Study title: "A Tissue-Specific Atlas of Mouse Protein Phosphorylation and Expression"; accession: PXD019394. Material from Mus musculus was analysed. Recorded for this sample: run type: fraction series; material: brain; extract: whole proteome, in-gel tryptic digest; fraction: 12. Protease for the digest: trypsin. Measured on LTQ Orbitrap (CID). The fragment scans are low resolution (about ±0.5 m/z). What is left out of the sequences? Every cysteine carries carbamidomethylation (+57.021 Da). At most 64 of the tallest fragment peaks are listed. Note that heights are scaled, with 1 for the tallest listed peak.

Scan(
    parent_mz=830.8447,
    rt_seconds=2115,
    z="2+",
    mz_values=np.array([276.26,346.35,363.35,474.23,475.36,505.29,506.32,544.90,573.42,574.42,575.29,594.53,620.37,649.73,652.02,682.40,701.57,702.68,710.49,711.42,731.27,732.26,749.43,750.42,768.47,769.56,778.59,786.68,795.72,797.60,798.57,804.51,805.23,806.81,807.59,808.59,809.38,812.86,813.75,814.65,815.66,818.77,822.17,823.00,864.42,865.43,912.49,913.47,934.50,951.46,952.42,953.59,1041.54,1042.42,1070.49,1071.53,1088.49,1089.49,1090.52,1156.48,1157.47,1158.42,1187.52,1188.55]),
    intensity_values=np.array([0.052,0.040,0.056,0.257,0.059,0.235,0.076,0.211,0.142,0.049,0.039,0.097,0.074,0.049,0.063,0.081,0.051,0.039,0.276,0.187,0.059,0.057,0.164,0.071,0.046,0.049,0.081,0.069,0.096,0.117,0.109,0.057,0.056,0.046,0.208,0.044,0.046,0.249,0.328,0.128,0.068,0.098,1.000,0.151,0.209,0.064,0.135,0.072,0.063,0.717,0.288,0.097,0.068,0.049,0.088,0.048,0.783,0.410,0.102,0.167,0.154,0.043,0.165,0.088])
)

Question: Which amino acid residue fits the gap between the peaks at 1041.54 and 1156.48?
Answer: The residue matching the gap of 114.94 is aspartate (D), residue mass 115.03.

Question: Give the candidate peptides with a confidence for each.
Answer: (pyro)-QSFQVHSDEDNSER, probability 99%

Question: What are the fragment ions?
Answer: 505.29: y(4); 620.37: y(5); 749.43: y(6); 864.42: y(7); 951.46: y(8); 1088.49: y(9); 544.90: y(9)²⁺; 1187.52: y(10); 594.53: y(10)²⁺; 346.35: b(3); 474.23: b(4); 573.42: b(5); 710.49: b(6); 912.49: b(8); 1041.54: b(9); 1156.48: b(10); 934.50: y(8)-NH3; 1070.49: y(9)-H2O; 682.40: a(6); 822.17: p-H2O²⁺; 475.36: b(4) iso1; 506.32: y(4) iso1; 574.42: b(5) iso1; 750.42: y(6) iso1; 865.43: y(7) iso1; 913.47: b(8) iso1; 952.42: y(8) iso1; 1042.42: b(9) iso1; 1089.49: y(9) iso1; 1157.47: b(10) iso1; 1188.55: y(10) iso1

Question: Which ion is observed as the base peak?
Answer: The ion p-H2O²⁺ accounts for m/z 822.17: the whole peptide after loss of water.

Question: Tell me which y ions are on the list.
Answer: y4, y5, y6, y7, y8, y9 and y10.

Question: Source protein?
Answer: LYR motif-containing protein 9 (Lyrm9, Q3UN90), residues 42 to 55.